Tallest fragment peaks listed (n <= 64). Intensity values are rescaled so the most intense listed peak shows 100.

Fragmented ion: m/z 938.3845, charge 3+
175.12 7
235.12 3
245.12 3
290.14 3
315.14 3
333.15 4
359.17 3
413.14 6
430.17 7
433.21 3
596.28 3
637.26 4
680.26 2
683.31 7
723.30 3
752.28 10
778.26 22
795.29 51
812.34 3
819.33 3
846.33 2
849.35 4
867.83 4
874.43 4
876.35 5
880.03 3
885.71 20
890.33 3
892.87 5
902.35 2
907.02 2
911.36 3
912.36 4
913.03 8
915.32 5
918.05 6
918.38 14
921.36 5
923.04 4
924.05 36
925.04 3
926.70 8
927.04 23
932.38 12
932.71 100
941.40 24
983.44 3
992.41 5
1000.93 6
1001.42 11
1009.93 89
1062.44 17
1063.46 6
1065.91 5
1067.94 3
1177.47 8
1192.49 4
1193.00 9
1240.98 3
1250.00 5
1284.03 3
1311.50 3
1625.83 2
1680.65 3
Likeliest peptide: (+43.01)-DRDYSDHPSGGSYRDSYESYGNSR
Conf.: 99%
Modified residues: carbamylation on the N-terminus | Calculated monoisotopic mass: 2812.1346 Da | Precursor error: -1.0 ppm | Intensity explained: 72% | Neutral mass: 2812.132 Da | Order taken from the database: Y4-S5, G10-R14, S16-Y17, G21-S23
Explained peaks: 175.12 -> y1; 433.21 -> y4; 596.28 -> y5; 683.31 -> y6; 812.34 -> y7; 1062.44 -> y9; 1177.47 -> y10; 849.35 -> y15++; 892.87 -> y16++; 941.40 -> y17++; 1009.93 -> y18++; 1192.49 -> y21++; 1250.00 -> y22++; 885.71 -> y23+++; 315.14 -> b2; 430.17 -> b3; 680.26 -> b5; 795.29 -> b6; 876.35 -> b15++; 1065.91 -> b18++; 245.12 -> y2-NH3; 359.17 -> y3-NH3; 333.15 -> y6-H2O++; 1000.93 -> y18-H2O++; 1001.42 -> y18-NH3++; 413.14 -> b3-NH3; 778.26 -> b6-NH3; 915.32 -> b7-NH3; 867.83 -> b15-NH3++; 911.36 -> b16-NH3++; 1311.50 -> b23-NH3++; 932.38 -> p-H2O+++; 932.71 -> p-NH3+++; 235.12 -> internal HP; 1193.00 -> y21++ 13C

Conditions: This one is from Homo sapiens. Conditions of this sample: clinical group: histologically normal; time: fetal; material: testis; extract: basic reversed-phase peptide fractionation; method: basic reversed-phase fractionation, LTQ Orbitrap Elite; fraction: 04. The proteins had been digested by trypsin. Precursors were fragmented using HCD.